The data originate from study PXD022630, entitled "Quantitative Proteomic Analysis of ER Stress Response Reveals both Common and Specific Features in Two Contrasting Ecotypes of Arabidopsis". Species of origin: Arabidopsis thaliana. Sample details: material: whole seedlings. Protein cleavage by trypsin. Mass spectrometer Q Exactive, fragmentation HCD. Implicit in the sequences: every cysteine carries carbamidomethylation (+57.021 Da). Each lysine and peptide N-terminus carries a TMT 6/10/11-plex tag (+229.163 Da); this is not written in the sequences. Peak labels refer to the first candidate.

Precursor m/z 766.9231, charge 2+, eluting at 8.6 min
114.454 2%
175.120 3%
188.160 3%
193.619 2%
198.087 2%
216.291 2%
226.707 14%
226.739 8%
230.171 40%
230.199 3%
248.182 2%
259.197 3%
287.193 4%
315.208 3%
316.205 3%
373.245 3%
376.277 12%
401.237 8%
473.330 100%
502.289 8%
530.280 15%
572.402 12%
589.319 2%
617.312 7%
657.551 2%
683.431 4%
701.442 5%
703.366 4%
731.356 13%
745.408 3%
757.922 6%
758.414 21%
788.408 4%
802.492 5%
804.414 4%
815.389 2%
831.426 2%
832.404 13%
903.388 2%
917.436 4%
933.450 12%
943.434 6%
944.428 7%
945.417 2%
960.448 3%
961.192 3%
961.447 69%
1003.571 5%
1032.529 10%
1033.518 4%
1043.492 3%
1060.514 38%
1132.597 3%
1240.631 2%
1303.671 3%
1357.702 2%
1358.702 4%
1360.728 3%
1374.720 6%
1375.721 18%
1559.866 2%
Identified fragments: y1 +K at 376.277; y2 +P at 473.330; y3 +V at 572.402; y4 +E at 701.442; y5 +T at 802.492; y7 +SN at 1003.571; y7++ at 502.289; b1 +G at 287.193; b2 +N at 401.237; b3 +E at 530.280; b4 +S at 617.312; b5 +N at 731.356; b6 +T at 832.404; b7 +E at 961.447; b8 +V at 1060.514; y4-H2O at 683.431; b7-H2O at 943.434; b7-NH3 at 944.428; b8-NH3 at 1043.492; a1 at 259.197; a2 at 373.245; a4 at 589.319; a5 at 703.366; a6 at 804.414; a7 at 933.450; a8 at 1032.529; parent-H2O++ at 757.922; parent-NH3++ at 758.414; tag ion at 230.171; b7-NH3 iso1 at 945.417; a8 iso1 at 1033.518
Hits:
* GNESNTEVPK [secure, 99%]
PTMs: only the fixed ones
Calculated mass: 1531.8248 Da
Precursor mass error: +4.5 ppm
Share of listed intensity explained: 80%
Cleavages seen: 9 of 9
Precursor neutral mass: 1531.832 Da
Order not fixed by the main ion series: none